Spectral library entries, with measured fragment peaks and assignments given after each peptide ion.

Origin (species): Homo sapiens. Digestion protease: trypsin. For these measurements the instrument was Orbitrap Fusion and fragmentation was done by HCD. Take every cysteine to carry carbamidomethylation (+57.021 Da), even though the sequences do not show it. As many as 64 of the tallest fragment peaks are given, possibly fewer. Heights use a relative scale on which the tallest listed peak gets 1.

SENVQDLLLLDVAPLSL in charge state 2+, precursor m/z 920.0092
1113.534 ; intensité 0.062 | 1012.527 ; intensité 0.127 [b9] | 995.507 ; intensité 0.087 [b9-NH3]
940.562 ; intensité 0.060 [y9] | 899.447 ; intensité 0.179 [b8] | 882.424 ; intensité 0.152 [b8-NH3]
881.441 ; intensité 0.101 [b8-H2O] | 786.360 ; intensité 0.113 [b7] | 769.346 ; intensité 0.161 [b7-NH3]
768.351 ; intensité 0.102 [b7-H2O] | 683.376 ; intensité 0.077 | 673.279 ; intensité 0.073 [b6]
656.265 ; intensité 0.106 | 655.280 ; intensité 0.065 | 512.309 ; intensité 0.068
500.304 ; intensité 0.284 [y5] | 430.194 ; intensité 0.126 [b4] | 429.271 ; intensité 1.000 [y4]
412.184 ; intensité 0.094 [b4-H2O] | 411.260 ; intensité 0.142 [y4-H2O] | 402.203 ; intensité 0.076
399.224 ; intensité 0.063 [int LDVA] | 361.165 ; intensité 0.057 | 357.181 ; intensité 0.064
342.202 ; intensité 0.126 [int DLL] | 335.504 ; intensité 0.070 | 334.717 ; intensité 0.068
331.125 ; intensité 0.190 [b3] | 298.178 ; intensité 0.312 [int PLS] | 286.136 ; intensité 0.051
282.184 ; intensité 0.060 | 280.165 ; intensité 0.123 [int PLS-H2O] | 222.911 ; intensité 0.055
219.133 ; intensité 0.185 [y2] | 217.081 ; intensité 0.074 [b2] | 215.103 ; intensité 0.052 [int DV]
211.144 ; intensité 0.495 [int PL] | 201.123 ; intensité 0.092 [y2-H2O] | 187.926 ; intensité 0.052
183.149 ; intensité 0.461 [int PL-CO] | 175.607 ; intensité 0.039 | 170.000 ; intensité 0.041
169.097 ; intensité 0.093 [int AP] | 163.111 ; intensité 0.105 | 159.091 ; intensité 0.078
136.075 ; intensité 0.081 | 129.102 ; intensité 0.065 | 122.644 ; intensité 0.042
120.081 ; intensité 0.090
Posterior probability: 99%